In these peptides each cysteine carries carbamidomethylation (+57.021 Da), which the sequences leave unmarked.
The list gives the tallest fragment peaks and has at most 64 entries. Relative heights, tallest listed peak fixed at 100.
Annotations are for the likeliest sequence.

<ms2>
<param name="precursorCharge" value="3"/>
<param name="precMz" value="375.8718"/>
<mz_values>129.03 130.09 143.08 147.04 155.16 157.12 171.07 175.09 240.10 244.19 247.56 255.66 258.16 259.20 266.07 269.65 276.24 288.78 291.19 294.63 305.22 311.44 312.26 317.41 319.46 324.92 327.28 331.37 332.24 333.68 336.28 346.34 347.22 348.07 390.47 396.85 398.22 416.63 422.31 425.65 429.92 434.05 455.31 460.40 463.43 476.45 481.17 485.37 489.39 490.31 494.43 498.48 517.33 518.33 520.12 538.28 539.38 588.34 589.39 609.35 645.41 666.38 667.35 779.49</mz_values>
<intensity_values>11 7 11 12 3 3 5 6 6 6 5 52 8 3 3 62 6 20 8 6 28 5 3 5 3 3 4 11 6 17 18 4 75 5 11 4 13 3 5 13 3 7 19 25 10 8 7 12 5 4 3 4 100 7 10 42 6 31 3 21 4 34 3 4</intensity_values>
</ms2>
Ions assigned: 147.04 -> y1, 276.24 -> y2, 347.22 -> y3, 460.40 -> y4, 517.33 -> y5, 588.34 -> y6, 645.41 -> y7, 485.37 -> y11²⁺, 244.19 -> b2, 398.22 -> b4, 538.28 -> b6, 269.65 -> b6²⁺, 609.35 -> b7, 305.22 -> b7²⁺, 666.38 -> b8, 333.68 -> b8²⁺, 779.49 -> b9, 390.47 -> b9²⁺, 425.65 -> b10²⁺, 258.16 -> y2-H2O, 129.03 -> y1-H2O or a1, 518.33 -> y5 iso1, 539.38 -> b6 iso1, 589.39 -> y6 iso1, 667.35 -> b8 iso1
Shortlist: {"RSPGT[Dehydrated]GAGLAEK": 0.90}
Monoisotopic mass: 1124.5938 Da
Error: -0.2 ppm
Intensity explained: 65%
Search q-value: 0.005
Organism: Mus musculus
Residues whose order the peaks leave open: P3-G4

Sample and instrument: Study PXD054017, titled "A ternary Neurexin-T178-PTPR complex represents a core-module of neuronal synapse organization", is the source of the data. The study covers Mus musculus and Rattus norvegicus. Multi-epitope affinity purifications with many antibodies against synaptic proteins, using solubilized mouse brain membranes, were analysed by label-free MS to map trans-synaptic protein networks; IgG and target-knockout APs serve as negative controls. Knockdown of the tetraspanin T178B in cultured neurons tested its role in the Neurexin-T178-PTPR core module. Sample details: material: brain membrane fraction; treatment: affinity purification with anti-NRX1-3; method: Orbitrap Elite, CID top10. Proteolysis was carried out with trypsin. Expect fragment mass errors of up to 0.5 m/z.